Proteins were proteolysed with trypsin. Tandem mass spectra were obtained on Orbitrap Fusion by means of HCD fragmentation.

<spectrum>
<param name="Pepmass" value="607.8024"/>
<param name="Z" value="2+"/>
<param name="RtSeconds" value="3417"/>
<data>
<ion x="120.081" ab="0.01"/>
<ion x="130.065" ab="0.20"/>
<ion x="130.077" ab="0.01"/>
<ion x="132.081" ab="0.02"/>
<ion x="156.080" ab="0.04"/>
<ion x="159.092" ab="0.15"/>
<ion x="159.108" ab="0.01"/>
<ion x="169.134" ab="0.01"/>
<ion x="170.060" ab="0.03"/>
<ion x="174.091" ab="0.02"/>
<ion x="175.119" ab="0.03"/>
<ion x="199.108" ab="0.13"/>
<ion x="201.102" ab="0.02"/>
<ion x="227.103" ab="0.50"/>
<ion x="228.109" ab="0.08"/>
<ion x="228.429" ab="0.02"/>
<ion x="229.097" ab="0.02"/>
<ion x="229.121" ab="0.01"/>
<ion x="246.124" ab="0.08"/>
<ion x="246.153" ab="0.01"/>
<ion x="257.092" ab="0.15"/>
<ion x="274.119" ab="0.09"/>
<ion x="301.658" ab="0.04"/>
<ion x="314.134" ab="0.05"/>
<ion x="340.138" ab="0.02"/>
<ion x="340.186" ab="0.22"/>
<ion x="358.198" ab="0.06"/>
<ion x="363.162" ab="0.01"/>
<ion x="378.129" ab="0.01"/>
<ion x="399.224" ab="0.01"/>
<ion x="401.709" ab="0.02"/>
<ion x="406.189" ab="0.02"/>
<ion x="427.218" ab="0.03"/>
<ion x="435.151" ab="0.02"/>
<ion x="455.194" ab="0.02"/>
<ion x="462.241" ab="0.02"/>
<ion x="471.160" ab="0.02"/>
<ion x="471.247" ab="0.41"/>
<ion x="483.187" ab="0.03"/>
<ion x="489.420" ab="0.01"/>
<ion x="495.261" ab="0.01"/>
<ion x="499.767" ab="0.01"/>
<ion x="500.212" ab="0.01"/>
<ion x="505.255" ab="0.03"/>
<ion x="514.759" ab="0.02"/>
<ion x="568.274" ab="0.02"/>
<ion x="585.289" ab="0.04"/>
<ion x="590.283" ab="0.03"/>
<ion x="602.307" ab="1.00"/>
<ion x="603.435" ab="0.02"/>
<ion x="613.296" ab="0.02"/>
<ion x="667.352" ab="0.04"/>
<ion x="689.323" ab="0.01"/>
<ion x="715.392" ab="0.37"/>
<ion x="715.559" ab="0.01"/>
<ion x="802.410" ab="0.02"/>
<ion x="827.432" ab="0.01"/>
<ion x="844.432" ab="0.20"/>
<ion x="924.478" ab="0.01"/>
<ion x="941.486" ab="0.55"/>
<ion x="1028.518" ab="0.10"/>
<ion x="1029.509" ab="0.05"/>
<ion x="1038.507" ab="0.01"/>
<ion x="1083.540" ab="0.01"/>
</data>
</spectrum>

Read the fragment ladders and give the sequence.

With a charge of 2+, the precursor at m/z 607.8024 amounts to 1213.590 Da as a neutral molecule.

y-ion ladder, read starting at the C-terminus, from H2O plus a proton (19.018):
y1 175.119: +156.101 = R
y2 246.153: +71.034 = A
y3 406.189: +160.036 = C(+57.02)
y4 505.255: +99.066 = V
y5 602.307: +97.052 = P
y6 715.392: +113.085 = L/I
y7 844.432: +129.040 = E
y8 941.486: +97.054 = P
y9 1028.518: +87.032 = S
What is left from the last y ion to MH+: 186.08 = W

Reading from the N-terminal end, the b series starts at a proton (1.007):
b2 274.119: +273.112 = a gap that fits C(+57.02) + L/I, or S + W (order open)
b4 500.212: +226.093 = a gap that fits E + P (order open)
b5 613.296: +113.084 = L/I

Result: WSPELPVC(cam)AR, 1213.591 Da (calculated). The ladders do not distinguish L from I.

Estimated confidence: 0.99
Fragment annotation:
602.31  y5
941.49  y8
227.10  int(PE)
471.25  y8(2+)
715.39  y6
340.19  int(PEL)
844.43  y7
159.09  imm W
199.11  int(PE-28)
1028.52  y9
274.12  b2
246.12  a2
358.20  y6(2+)
314.13  int(SPE)
585.29  y5-17
301.66  y5(2+)
427.22  int(SPEL)
505.26  y4
175.12  y1
514.76  y9(2+)
406.19  y3
613.30  b5
462.24  y8-18(2+)
246.15  y2
500.21  b4